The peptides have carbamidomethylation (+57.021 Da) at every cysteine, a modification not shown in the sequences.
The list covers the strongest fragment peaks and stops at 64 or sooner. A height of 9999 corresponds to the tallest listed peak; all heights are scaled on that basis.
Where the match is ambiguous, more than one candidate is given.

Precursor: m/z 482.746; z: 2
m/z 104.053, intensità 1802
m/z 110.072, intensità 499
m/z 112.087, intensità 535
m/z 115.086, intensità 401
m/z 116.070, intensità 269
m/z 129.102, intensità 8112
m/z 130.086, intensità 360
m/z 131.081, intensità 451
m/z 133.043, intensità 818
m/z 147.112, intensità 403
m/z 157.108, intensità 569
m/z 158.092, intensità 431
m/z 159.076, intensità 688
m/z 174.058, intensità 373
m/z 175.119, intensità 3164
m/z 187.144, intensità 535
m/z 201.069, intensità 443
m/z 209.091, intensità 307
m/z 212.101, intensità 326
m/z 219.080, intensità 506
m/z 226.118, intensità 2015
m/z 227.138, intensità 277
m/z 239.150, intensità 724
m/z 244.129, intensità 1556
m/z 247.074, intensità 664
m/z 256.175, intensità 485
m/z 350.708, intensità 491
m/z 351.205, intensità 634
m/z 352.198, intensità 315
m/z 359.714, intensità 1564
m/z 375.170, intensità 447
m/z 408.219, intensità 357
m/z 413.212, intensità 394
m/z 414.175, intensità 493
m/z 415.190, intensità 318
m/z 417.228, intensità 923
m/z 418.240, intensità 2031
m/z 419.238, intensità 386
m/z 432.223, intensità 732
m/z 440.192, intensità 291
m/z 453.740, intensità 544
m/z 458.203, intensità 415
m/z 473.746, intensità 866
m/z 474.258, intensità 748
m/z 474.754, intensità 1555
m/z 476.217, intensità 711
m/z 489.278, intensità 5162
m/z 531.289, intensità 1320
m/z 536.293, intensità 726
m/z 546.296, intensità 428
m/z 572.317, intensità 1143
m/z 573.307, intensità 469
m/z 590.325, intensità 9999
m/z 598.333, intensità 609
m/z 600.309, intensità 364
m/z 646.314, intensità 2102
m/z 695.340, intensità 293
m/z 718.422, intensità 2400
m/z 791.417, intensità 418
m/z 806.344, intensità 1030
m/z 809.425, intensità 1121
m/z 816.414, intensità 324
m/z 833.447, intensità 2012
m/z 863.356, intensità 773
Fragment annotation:
m/z 175.12: y(1)
m/z 418.24: y(4)
m/z 489.28: y(5)
m/z 590.33: y(6)
m/z 718.42: y(7)
m/z 359.71: y(7)++
m/z 833.45: y(8)
m/z 417.23: y(8)++
m/z 247.07: b(2)
m/z 375.17: b(3)
m/z 476.22: b(4)
m/z 157.11: y(1)-H2O
m/z 158.09: y(1)-NH3
m/z 256.18: y(2)-H2O
m/z 572.32: y(6)-H2O
m/z 350.71: y(7)-H2O++
m/z 816.41: y(8)-NH3
m/z 408.22: y(8)-H2O++
m/z 458.20: b(4)-H2O
m/z 219.08: a(2)
m/z 473.75: precursor-H2O++
m/z 244.13: int. DK
m/z 104.05: imm M
m/z 112.09: imm R-NH3
Hits:
1) MDKTAGSVR	99%
PTMs: none | Taxon: Homo sapiens | Order not fixed by the main ion series: G6-V8

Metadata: The sample material stems from Homo sapiens. The sample: material: cell line; strain: PEO4. Protease for the digest: trypsin. Method used for fragmentation: HCD.